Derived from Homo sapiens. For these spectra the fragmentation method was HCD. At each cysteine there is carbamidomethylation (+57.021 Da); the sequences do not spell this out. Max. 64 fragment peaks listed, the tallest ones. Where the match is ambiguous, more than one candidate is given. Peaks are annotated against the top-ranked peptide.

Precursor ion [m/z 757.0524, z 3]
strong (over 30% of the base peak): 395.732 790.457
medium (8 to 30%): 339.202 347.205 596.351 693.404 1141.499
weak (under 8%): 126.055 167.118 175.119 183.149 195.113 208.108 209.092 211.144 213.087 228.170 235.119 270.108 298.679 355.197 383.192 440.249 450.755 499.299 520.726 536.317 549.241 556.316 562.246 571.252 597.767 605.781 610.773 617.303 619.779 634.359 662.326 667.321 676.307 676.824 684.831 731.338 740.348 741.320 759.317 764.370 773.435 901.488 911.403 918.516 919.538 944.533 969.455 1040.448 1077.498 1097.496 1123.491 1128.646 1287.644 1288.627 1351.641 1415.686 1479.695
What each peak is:
ion	m/z
y1	175.12
y4	499.30
y5	596.35
y5^2	298.68
y6	693.40
y6^2	347.21
y7	790.46
y7^2	395.73
y8	918.52
y10	1128.65
b2	213.09
b3	270.11
b4	383.19
b6	617.30
b7	764.37
b8	911.40
b9	1040.45
b9^2	520.73
b10	1141.50
b10^2	571.25
b11^2	619.78
b12	1351.64
b13	1479.70
b13^2	740.35
y7-NH3	773.44
y8-NH3	901.49
y10-NH3^2	556.32
b10-CH4SO	1077.50
b10-H2O	1123.49
b10-H2O^2	562.25
b11-H2O^2	610.77
b12-CH4SO	1287.64
b12-H2O^2	667.32
b13-CH4SO	1415.69
b13-H2O^2	731.34
a4	355.20
internal PP-CO	167.12
internal LP-CO	183.15
internal PP	195.11
internal LP	211.14
internal PH	235.12
internal PLQ	339.20
internal TPLQ	440.25
internal PHFM[Oxidation]ET	759.32
Best hit: PDGLPHFM[Oxidation]ETPLQPPPPVQR
Assignment confidence: very strong, 99%
Modifications: oxidation on M8
Chemical formula: C103H157N27O29S
Calculated monoisotopic mass: 2268.1361 Da
Precursor mass error: -0.3 ppm
Explained intensity: 87%
Protein: Golgi reassembly-stacking protein 1 (GORASP1, Q9BQQ3)
Position in protein: 282-301
Species: Homo sapiens